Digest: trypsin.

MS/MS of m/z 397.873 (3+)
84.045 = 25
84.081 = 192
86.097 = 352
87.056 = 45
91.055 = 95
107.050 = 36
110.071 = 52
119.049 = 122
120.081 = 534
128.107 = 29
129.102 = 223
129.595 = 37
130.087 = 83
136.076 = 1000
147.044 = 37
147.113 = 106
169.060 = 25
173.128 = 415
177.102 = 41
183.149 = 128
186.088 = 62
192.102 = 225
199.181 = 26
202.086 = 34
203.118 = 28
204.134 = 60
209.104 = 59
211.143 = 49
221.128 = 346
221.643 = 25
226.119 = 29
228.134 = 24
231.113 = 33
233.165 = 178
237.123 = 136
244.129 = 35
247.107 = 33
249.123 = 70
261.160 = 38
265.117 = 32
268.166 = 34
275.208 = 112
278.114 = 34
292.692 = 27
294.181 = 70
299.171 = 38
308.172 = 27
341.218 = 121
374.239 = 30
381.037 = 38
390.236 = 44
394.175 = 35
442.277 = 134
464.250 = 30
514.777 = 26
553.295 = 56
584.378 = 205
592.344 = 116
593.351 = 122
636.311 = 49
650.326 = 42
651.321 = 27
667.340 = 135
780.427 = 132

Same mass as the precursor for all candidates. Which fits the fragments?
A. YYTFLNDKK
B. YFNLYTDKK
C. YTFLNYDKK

Candidate C.

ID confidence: 0.99
Ions assigned: 84.081 is Imm-K-NH3; 86.097 is Imm-L/I; 87.056 is Imm-N; 120.081 is Imm-F; 129.102 is y1-H2O+; 129.595 is y2-NH3++; 130.087 is y1-NH3+; 136.076 is Imm-Y; 147.113 is y1+; 221.128 is TF-CO internal; 228.134 is LN internal; 231.113 is TF-H2O internal; 233.165 is FL-CO internal; 237.123 is a2+; 244.129 is DK internal; 247.107 is b2-H2O+; 249.123 is TF internal; 261.160 is FL internal; 265.117 is b2+; 275.208 is y2+; 278.114 is NY internal; 390.236 is y3+; 394.175 is b3-H2O+; 464.250 is y7++; 514.777 is y8++; 553.295 is y4+; 667.340 is y5+; 780.427 is y6+